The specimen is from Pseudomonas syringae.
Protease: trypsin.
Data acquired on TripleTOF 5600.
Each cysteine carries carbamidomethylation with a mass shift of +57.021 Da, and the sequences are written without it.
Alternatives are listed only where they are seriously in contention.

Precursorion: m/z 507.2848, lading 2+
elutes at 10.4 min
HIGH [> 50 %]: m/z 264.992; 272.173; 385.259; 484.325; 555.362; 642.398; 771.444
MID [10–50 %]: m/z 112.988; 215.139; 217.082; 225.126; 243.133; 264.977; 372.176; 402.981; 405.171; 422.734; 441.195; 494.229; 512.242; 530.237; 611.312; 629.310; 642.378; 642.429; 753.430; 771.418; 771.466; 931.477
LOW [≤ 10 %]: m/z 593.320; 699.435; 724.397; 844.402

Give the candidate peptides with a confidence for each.
ELESAVLPR, confident

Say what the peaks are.
642.398	y6
484.325	y4
385.259	y3
272.173	y2
771.444	y7
555.362	y5
215.139	a2
753.430	y7-H2O
611.312	b6-H2O
512.242	b5-H2O
372.176	b3
217.082	internal ES
243.133	b2
441.195	b4-H2O
225.126	b2-H2O
629.310	b6
530.237	b5
724.397	b7-H2O